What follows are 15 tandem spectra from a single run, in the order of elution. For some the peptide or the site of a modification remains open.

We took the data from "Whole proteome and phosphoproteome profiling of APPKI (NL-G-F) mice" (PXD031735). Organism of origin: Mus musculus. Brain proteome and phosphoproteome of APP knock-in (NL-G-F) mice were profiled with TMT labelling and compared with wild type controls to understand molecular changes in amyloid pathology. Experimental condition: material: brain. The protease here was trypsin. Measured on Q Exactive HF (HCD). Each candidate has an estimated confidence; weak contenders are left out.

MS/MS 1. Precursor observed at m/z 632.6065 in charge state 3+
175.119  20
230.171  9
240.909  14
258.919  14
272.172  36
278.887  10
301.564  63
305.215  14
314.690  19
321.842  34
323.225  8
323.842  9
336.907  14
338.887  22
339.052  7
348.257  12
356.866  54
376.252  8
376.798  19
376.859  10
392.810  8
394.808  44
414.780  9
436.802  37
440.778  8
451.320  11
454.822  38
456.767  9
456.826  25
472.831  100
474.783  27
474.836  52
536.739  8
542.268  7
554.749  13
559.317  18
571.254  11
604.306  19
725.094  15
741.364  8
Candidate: (tmtpro)-AGGS(ph)PAS(ph)YHGSTSPR
Reliability: tentative, 45%
Runners-up: (tmtpro)-AGGS(ph)PASY(ph)HGSTSPR - doubtful, 35%
Taxon: Mus musculus
Assignments, assuming the first:
- y1, 175.12
- y2, 272.17
- cleaved tag, 305.22
- a1, 348.26
- b1, 376.25
- b4-H3PO4, 559.32
- y6, 604.31
- y7, 741.36

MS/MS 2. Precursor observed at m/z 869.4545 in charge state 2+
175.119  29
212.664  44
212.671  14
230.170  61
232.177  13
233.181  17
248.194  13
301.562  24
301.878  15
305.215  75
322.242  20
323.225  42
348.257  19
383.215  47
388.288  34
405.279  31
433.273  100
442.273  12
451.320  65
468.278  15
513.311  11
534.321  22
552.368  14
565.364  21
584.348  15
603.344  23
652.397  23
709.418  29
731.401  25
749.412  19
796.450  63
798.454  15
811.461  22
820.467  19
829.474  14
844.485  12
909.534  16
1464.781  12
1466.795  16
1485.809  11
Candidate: (tmtpro)-QTS(ph)QISGSNK(tmtpro)
Reliability: confident, 98%
Runners-up: nothing close
Cleavages seen: 8 of 9
Taxon: Mus musculus
Assignments:
- cleaved tag, 305.22
- a1, 405.28
- b1, 433.27
- y1, 451.32
- b2, 534.32
- y2, 565.36
- b3-H3PO4, 603.34
- y3, 652.40
- y4, 709.42
- b4-H3PO4, 731.40
- y5, 796.45
- parent-H3PO4 2+, 820.47
- b5-H3PO4, 844.49
- y6, 909.53

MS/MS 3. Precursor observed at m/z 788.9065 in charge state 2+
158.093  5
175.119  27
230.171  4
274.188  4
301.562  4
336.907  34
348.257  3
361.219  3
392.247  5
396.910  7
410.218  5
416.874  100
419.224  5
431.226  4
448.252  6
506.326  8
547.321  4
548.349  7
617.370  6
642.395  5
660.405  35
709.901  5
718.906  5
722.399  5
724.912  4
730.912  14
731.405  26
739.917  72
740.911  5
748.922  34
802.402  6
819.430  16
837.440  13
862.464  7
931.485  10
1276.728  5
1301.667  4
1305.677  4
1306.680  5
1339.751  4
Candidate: (tmtpro)-SRS(ph)SDIVSSVR
Reliability: confident, 98%
Runners-up: nothing close
Cleavages seen: 9 of 10
Taxon: Mus musculus
Assignments:
- y1-NH3, 158.09
- y1, 175.12
- y2, 274.19
- y3, 361.22
- b1, 392.25
- b5-H3PO4 2+, 410.22
- y4-NH3, 431.23
- y4, 448.25
- y5, 547.32
- b2, 548.35
- b3-H3PO4, 617.37
- y6-H2O, 642.40
- y6, 660.41
- parent-H3PO4 2+, 739.92
- b5-H3PO4, 819.43
- y8, 862.46
- y9-H3PO4, 931.49

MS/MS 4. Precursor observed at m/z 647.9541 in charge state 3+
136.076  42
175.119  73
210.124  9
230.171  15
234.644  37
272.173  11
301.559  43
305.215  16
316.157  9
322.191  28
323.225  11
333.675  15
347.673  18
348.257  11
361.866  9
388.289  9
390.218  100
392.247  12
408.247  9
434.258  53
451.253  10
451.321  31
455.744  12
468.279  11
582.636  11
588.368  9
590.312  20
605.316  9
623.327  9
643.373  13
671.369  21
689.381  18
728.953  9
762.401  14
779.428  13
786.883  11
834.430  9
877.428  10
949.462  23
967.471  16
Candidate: (tmtpro)-ESS(ph)VYDIS(ph)EHRR
Reliability: tentative, 55%
Runners-up: (tmtpro)-ES(ph)SVYDIS(ph)EHRR - tentative, 45%
Taxon: Mus musculus
Assignments, assuming the first:
- Imm-Y, 136.08
- y1, 175.12
- y3 2+, 234.64
- cleaved tag, 305.22
- y5-H3PO4 2+, 333.68
- y6-H3PO4 2+, 390.22
- b1, 434.26
- y3-NH3, 451.25
- y3, 468.28
- b3-H3PO4, 590.31
- b4-H3PO4, 689.38
- y6-H3PO4, 779.43
- b6-H3PO4, 967.47

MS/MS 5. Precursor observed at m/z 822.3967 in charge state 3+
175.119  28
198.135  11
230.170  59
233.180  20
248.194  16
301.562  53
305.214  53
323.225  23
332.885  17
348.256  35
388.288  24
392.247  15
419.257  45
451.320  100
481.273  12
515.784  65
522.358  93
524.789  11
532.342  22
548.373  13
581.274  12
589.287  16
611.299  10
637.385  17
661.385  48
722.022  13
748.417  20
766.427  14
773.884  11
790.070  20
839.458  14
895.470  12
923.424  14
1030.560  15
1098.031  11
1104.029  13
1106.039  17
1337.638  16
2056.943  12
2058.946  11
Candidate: (tmtpro)-NLESGRS(ph)PSEEEEDAK(tmtpro)
Reliability: confident, 98%
Runners-up: nothing close
Cleavages seen: 11 of 15
Taxon: Mus musculus
Assignments:
- cleaved tag, 305.21
- b1, 419.26
- y1, 451.32
- b6 2+, 481.27
- b7-H3PO4 2+, 515.78
- y2, 522.36
- b2, 532.34
- y3, 637.39
- b3, 661.39
- b4, 748.42
- y4, 766.43
- y5, 895.47
- b14-H3PO4 2+, 923.42
- b7-H3PO4, 1030.56
- y9, 1337.64

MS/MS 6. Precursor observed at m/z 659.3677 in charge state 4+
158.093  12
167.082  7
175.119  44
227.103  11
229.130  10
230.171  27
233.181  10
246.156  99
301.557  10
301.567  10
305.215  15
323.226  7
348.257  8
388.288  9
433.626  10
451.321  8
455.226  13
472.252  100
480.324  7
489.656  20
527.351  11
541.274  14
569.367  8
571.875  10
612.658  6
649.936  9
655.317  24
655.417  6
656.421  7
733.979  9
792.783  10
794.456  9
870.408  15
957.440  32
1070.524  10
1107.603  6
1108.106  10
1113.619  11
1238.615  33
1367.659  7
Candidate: (tmtpro)-K(tmtpro)K(tmtpro)EPAISSQNS(ph)PEAR
Reliability: confident, 99%
Runners-up: nothing close
Cleavages seen: 6 of 14
Taxon: Mus musculus
Assignments:
- y1-NH3, 158.09
- y1, 175.12
- int. EP, 227.10
- y2-NH3, 229.13
- y2, 246.16
- cleaved tag, 305.22
- b3 3+, 433.63
- y4-NH3, 455.23
- y4, 472.25
- b5 3+, 489.66
- b6 3+, 527.35
- y5-H3PO4, 541.27
- b3 2+, 649.94
- y6-H3PO4, 655.32
- b5 2+, 733.98
- y8-H3PO4, 870.41
- y9-H3PO4, 957.44
- y10-H3PO4, 1070.52
- y12-H3PO4, 1238.62
- y13-H3PO4, 1367.66

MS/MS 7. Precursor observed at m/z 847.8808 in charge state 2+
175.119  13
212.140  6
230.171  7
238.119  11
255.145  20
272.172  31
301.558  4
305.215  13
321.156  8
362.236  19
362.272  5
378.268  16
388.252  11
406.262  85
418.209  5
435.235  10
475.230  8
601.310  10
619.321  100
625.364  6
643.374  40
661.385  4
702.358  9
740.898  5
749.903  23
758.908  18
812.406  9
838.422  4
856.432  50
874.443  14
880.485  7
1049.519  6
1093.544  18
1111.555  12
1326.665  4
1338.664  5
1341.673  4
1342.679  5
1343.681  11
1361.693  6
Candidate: (tmtpro)-TPGT(ph)PGT(ph)PSYPR
Reliability: fairly confident, 85%
Runners-up: (tmtpro)-T(ph)PGTPGT(ph)PSYPR - doubtful, 10%
Cleavages seen: 5 of 11
Taxon: Mus musculus
Assignments, assuming the first:
- y1, 175.12
- y2-NH3, 255.15
- y2, 272.17
- cleaved tag, 305.22
- a1, 378.27
- b1, 406.26
- y3-NH3, 418.21
- y3, 435.24
- y5-H2O, 601.31
- y5, 619.32
- b4-H3PO4, 643.37
- y6-H3PO4, 702.36
- y8-H3PO4, 856.43

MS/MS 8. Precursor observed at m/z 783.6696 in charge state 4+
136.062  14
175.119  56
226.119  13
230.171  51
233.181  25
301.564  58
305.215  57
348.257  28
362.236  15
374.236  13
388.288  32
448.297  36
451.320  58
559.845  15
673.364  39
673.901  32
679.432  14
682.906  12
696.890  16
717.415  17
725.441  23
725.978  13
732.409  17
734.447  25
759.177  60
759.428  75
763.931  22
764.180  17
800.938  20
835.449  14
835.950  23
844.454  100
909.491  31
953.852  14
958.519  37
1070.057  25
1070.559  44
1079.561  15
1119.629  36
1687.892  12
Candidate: (tmtpro)-GTK(tmtpro)PGS(ph)LDSHAAGQPLPRPSVSQR
Reliability: fairly confident, 85%
Runners-up: nothing close
Cleavages seen: 9 of 23
Assignments:
- y1, 175.12
- int. QP, 226.12
- cleaved tag, 305.22
- b1, 362.24
- b3 2+, 448.30
- b6-H3PO4 2+, 559.85
- y6, 673.36
- b8-H3PO4 2+, 673.90
- y13 2+, 696.89
- b9-H3PO4 2+, 717.42
- y14 2+, 732.41
- parent-H3PO4 4+, 759.18
- parent-H3PO4 4+ M+1, 759.43
- y15 2+, 800.94
- y16-H2O 2+, 835.45
- y16-H2O 2+ M+1, 835.95
- y16 2+, 844.45
- y8-NH3, 909.49
- y18 2+, 958.52
- y21-H3PO4 2+, 1070.06
- y21-H3PO4 2+ M+1, 1070.56
- y10-NH3, 1119.63
- y16, 1687.89

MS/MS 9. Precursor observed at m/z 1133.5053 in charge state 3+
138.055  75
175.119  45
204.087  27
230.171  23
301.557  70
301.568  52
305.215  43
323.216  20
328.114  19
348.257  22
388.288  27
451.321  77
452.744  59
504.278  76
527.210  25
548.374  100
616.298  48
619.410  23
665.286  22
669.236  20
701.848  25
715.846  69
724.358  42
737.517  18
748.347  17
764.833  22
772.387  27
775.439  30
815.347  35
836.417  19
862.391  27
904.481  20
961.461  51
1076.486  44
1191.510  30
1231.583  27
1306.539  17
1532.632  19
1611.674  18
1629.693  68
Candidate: (tmtpro)-TSRGS(ph)EPDDAQLQPPEDDDVNEDTVER
Reliability: tentative, 40%
Runners-up: (tmtpro)-T(ph)SRGSEPDDAQLQPPEDDDVNEDTVER - doubtful, 35%; (tmtpro)-TS(ph)RGSEPDDAQLQPPEDDDVNEDTVER - doubtful, 25%
Taxon: Mus musculus
Assignments, assuming the first:
- y1, 175.12
- cleaved tag, 305.22
- int. PDD, 328.11
- b6-H3PO4 2+, 452.74
- y4, 504.28
- int. PDDAQ, 527.21
- b9-H3PO4 2+, 616.30
- b9 2+, 665.29
- int. PPEDDD, 669.24
- b11-H3PO4 2+, 715.85
- y6, 748.35
- b11 2+, 764.83
- b12-H3PO4 2+, 772.39
- b5-H3PO4, 775.44
- y14 2+, 815.35
- b13-H3PO4 2+, 836.42
- y7, 862.39
- b6-H3PO4, 904.48
- y8, 961.46
- y9, 1076.49
- y10, 1191.51
- b9-H3PO4, 1231.58
- y11, 1306.54
- y13, 1532.63
- y14-H2O, 1611.67
- y14, 1629.69

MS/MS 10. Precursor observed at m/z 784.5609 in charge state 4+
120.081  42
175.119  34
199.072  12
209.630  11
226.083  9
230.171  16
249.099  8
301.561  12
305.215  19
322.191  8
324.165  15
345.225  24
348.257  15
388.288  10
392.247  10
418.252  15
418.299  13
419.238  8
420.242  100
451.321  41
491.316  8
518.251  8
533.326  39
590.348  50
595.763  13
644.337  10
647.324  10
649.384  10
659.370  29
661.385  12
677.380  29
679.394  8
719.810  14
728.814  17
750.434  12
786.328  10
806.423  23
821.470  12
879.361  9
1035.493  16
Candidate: (tmtpro)-DIGSENDFADDEHS(ph)T(ph)FEDNDSRR
Reliability: fairly confident, 90%
Runners-up: nothing close
Cleavages seen: 9 of 22
Taxon: Mus musculus
Assignments:
- Imm-F, 120.08
- y1, 175.12
- y3 2+, 209.63
- cleaved tag, 305.22
- y5 2+, 324.17
- a1, 392.25
- y3, 418.25
- b1, 420.24
- b2, 533.33
- b3, 590.35
- y5, 647.32
- a4, 649.38
- b4-H2O, 659.37
- b4, 677.38
- b5, 806.42
- b7, 1035.49

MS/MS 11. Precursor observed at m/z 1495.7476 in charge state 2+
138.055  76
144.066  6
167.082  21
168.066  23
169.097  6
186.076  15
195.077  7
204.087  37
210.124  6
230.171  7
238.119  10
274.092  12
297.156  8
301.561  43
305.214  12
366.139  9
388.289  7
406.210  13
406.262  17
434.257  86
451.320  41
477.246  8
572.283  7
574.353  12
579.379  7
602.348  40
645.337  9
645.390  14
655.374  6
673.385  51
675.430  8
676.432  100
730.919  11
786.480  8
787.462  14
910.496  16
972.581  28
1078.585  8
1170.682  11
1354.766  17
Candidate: (tmtpro)-EPAAPAS(ph)PAPS(ph)PVPSPTPAQPQK(tmtpro)
Reliability: fairly confident, 95%
Runners-up: nothing close
Cleavages seen: 9 of 22
Taxon: Mus musculus
Assignments:
- int. PA, 169.10
- int. PAQ, 297.16
- cleaved tag, 305.21
- a1, 406.26
- b1, 434.26
- y1, 451.32
- a3, 574.35
- y2, 579.38
- b3, 602.35
- a4, 645.39
- b4-H2O, 655.37
- b4, 673.39
- y3, 676.43
- y4-H2O, 786.48
- y4-NH3, 787.46
- b7-H3PO4, 910.50
- y6, 972.58
- b9-H3PO4, 1078.59
- y8, 1170.68
- y10, 1354.77

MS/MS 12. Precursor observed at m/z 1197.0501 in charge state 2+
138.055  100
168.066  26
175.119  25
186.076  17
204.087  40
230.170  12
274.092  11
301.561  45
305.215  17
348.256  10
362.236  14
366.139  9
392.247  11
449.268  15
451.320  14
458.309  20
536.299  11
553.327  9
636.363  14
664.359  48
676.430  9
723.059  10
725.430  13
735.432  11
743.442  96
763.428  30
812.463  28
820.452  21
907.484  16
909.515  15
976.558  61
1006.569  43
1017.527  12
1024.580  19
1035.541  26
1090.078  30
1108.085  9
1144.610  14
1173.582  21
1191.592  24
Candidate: (tmtpro)-GSSQVGSQSS(ph)PPS(ph)PSTGLLR
Reliability: fairly confident, 85%
Runners-up: nothing close
Cleavages seen: 11 of 19
Taxon: Mus musculus
Assignments:
- y1, 175.12
- cleaved tag, 305.22
- b1, 362.24
- b2, 449.27
- y4, 458.31
- b3, 536.30
- a4, 636.36
- b4, 664.36
- y7-H2O, 725.43
- a5, 735.43
- y7, 743.44
- b5, 763.43
- y8-H3PO4, 812.46
- b6, 820.45
- b7, 907.48
- y9-H3PO4, 909.52
- y10-H3PO4, 1006.57
- b8-H2O, 1017.53
- b8, 1035.54
- b10-H3PO4, 1191.59

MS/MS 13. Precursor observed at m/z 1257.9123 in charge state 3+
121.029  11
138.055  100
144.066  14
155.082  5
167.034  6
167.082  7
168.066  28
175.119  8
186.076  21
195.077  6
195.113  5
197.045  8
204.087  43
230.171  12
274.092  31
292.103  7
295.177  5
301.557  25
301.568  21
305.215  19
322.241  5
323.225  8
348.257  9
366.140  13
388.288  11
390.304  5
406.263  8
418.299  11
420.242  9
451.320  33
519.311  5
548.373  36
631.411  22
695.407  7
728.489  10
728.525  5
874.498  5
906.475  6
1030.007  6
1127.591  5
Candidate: not identified

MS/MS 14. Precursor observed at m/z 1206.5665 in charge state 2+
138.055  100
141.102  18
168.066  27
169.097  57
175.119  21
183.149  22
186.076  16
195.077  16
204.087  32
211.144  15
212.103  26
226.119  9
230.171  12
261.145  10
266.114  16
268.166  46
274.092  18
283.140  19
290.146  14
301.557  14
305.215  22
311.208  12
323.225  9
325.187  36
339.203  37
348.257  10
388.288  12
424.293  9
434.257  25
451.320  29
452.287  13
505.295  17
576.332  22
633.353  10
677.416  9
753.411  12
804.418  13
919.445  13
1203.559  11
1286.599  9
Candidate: (tmtpro)-EAAGGNDSSGATS(ph)PINPAVALE
Reliability: tentative, 40%
Runners-up: (tmtpro)-EAAGGNDS(ph)SGATSPINPAVALE - doubtful, 30%; (tmtpro)-EAAGGNDSS(ph)GATSPINPAVALE - doubtful, 20%
Taxon: Mus musculus
Assignments, assuming the first:
- y2, 261.15
- cleaved tag, 305.22
- b1, 434.26
- b2, 505.30
- b3, 576.33
- b4, 633.35
- b6, 804.42
- b7, 919.45
- b11-H2O, 1203.56

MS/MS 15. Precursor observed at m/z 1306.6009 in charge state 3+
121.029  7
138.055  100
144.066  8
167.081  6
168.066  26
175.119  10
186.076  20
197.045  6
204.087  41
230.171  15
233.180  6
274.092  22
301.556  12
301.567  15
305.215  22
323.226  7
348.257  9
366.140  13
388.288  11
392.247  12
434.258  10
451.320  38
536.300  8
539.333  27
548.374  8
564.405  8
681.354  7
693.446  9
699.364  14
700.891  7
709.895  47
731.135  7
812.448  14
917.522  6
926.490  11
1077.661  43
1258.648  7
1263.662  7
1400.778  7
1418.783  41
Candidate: (tmtpro)-SGSYLNS(ph)SINSAWSEHS(ph)LDPEDIRDELK(tmtpro)
Reliability: doubtful, 15%
Runners-up: (tmtpro)-SGSYLNS(ph)SINSAWS(ph)EHSLDPEDIRDELK(tmtpro) - doubtful, 15%; (tmtpro)-SGSYLNS(ph)SINS(ph)AWSEHSLDPEDIRDELK(tmtpro) - doubtful, 10%; (tmtpro)-SGSYLNS(ph)S(ph)INSAWSEHSLDPEDIRDELK(tmtpro) - doubtful, 10%
Assignments, assuming the first:
- cleaved tag, 305.22
- b1, 392.25
- y1, 451.32
- b3, 536.30
- y6 2+, 539.33
- y2, 564.41
- b4-H2O, 681.35
- y3, 693.45
- b4, 699.36
- y9-H2O 2+, 700.89
- y9 2+, 709.90
- b5, 812.45
- b6, 926.49
- y6, 1077.66
- y9-H2O, 1400.78
- y9, 1418.78